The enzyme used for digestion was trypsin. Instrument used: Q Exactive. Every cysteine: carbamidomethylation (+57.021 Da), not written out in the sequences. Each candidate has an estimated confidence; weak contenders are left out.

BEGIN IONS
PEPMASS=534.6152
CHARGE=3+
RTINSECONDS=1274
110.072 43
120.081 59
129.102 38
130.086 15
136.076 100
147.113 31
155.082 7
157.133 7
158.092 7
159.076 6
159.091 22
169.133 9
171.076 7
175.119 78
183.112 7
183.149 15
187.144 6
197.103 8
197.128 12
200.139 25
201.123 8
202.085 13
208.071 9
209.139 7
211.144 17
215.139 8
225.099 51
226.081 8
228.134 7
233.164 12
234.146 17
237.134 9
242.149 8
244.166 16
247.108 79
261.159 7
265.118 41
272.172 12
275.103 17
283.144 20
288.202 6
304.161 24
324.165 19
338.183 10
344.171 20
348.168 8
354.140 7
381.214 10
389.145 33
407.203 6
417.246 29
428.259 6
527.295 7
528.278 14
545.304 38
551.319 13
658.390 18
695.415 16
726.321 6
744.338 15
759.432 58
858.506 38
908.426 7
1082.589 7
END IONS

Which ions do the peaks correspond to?
imm Y (136.076), y1 (175.119), y6 (759.432), int. SH (225.099), imm H (110.072), a2 (265.118), y7 (858.506), y4 (545.304), b3-H2O (389.145), y3 (417.246), int. NI-CO (200.139), y2 (304.161), int. SHV (324.165), y5 (658.390), b2-H2O (275.103), b6 (744.338), y4-NH3 (528.278), int. TI-H2O (197.128), int. ISH (338.183), int. HV (237.134), int. SH-CO (197.103), int. IQ (242.149), int. IS (201.123), int. TI (215.139), int. HV-CO (209.139), y4-H2O (527.295), y1-NH3 (158.092), y9 (1082.589), int. NI (228.134), int. IS-H2O (183.112), b6-H2O (726.321), int. TI-CO (187.144)

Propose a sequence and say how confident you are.
EYNISHVTIQIER
Match probability: 99%

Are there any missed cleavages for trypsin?
Missed sites: 0.

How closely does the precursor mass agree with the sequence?
Expected m/z 534.6142; deviation +1.8 ppm.

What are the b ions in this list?
b6.